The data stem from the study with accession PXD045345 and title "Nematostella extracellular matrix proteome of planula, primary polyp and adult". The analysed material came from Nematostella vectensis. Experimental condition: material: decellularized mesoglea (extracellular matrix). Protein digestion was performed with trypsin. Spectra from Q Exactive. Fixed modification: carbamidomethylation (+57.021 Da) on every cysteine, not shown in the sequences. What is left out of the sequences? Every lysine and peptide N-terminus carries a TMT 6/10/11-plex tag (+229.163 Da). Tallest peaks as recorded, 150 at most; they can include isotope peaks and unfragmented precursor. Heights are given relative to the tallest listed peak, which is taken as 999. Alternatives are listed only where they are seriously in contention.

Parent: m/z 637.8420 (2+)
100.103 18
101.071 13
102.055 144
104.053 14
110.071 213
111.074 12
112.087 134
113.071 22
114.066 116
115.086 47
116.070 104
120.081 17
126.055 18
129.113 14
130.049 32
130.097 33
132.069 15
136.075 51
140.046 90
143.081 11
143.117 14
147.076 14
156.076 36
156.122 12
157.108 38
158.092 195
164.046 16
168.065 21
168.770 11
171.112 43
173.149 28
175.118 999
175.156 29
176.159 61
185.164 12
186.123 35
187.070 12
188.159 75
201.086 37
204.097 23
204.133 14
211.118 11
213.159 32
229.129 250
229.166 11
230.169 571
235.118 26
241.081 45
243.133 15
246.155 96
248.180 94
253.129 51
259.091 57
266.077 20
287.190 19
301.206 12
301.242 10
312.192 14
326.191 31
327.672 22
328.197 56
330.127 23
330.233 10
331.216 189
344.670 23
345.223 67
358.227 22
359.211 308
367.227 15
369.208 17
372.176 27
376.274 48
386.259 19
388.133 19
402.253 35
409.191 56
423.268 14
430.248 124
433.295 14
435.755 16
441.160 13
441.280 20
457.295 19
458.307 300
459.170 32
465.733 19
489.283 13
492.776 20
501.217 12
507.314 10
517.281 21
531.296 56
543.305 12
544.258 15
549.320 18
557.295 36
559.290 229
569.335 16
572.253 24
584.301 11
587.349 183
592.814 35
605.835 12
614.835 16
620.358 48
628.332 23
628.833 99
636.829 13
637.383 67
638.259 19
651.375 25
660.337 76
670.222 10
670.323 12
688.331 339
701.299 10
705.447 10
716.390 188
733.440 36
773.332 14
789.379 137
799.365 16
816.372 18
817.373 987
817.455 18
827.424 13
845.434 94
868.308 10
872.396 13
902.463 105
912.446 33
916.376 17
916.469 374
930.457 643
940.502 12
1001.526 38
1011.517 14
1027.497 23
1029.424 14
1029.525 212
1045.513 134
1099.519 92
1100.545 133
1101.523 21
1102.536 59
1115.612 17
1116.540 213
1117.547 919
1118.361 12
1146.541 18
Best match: EAEEELVAR, probability 99%
Modified residues: only the fixed ones | Calculated mass: 1273.6717 Da | Share of listed intensity explained: 65% | Backbone bonds with an ion: 8 of 8 | Source protein: CEP250 coiled coil domain-containing protein (NEMVEDRAFT_v1g165346, A7S1K9) | Location: 327-335 | Organism: Nematostella vectensis | Order taken from the database: none
Labelled peaks:
y_1 175.12
b_5 817.37
b_6 930.46
whole tag 230.17
y_8 916.47
b_4 688.33
b_1 359.21
y_4 458.31
y_2-NH3 229.13
b_3 559.29
b_7 1029.53
y_1-NH3 158.09
a_1 331.22
y_6 716.39
y_5 587.35
Imm-E 102.06
a_5 789.38
Imm-R-NH3 112.09
b_2 430.25
a_6 902.46
precursor-H2O^2 628.83
y_2 246.16
y_7 845.43
a_4 660.34
y_3 345.22
int. EE 259.09
y_3-NH3 328.20
a_3 531.30
int. EE-H2O 241.08
int. VA 171.11
y_1-H2O 157.11
a_7 1001.53
int. AE 201.09
a_2 402.25
b_6-H2O 912.45
int. AEEE 459.17
int. LV 213.16
int. EEL 372.18
int. AEE 330.13
y_4-NH3 441.28
int. EEE 388.13
y_5-H2O 569.34
b_5-H2O 799.37
int. EL 243.13
int. VA-CO 143.12
Imm-R 129.11
b_7-H2O 1011.52
y_7-H2O 827.42
int. LV-CO 185.16
int. EEEL 501.22
b_4-H2O 670.32